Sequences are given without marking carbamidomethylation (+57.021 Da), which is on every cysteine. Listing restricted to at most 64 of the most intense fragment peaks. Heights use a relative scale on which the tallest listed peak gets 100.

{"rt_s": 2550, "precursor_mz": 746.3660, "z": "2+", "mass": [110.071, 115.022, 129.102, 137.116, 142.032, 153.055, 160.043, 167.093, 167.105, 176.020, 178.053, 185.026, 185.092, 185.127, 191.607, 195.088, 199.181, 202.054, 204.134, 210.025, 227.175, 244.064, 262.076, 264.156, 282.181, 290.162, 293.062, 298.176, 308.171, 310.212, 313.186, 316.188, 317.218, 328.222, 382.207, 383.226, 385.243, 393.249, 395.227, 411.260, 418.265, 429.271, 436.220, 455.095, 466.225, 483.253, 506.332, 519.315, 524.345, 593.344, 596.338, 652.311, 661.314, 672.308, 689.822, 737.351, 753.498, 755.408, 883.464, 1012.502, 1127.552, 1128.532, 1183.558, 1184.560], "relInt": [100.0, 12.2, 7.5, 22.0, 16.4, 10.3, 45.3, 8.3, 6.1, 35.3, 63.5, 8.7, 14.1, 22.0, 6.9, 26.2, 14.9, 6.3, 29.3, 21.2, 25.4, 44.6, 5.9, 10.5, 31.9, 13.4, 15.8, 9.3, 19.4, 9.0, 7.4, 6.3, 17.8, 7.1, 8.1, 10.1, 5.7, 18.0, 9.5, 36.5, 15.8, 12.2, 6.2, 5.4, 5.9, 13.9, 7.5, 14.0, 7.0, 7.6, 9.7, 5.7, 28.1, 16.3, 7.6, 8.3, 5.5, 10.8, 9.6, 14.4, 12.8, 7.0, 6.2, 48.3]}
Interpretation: LGHGDEQTCLVPR[+10.0083] [99%]
PTMs: a heavy SILAC label on R13
Monoisotopic mass: 1490.7175 Da
Error: -0.1 ppm
Source protein: Inhibitor of Bruton tyrosine kinase (IBTK, Q9P2D0)
Species: Homo sapiens
Order not fixed by the main ion series: G4-D5, T8-V11
Ions assigned: y1 = 185.127, y2 = 282.181, y6 = 755.408, y7 = 883.464, y8 = 1012.502, y10 = 1184.560, y11++ = 661.314, y12++ = 689.822, b3 = 308.171, y11-H2O++ = 652.311, b3-H2O = 290.162, p-H2O++ = 737.351, internal LVP = 310.212, imm. H = 110.071

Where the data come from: Sample origin: Homo sapiens. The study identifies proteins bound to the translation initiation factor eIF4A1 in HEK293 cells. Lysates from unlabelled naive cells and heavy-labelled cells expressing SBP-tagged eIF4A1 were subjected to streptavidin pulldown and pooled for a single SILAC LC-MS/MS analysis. Conditions of this sample: strain: HEK293; material: cells; extract: streptavidin pulldown; silac mix: light naive cells vs heavy SBP-tagged eIF4A1-expressing cells. Proteolysis was carried out with trypsin. Instrument of acquisition: Q Exactive.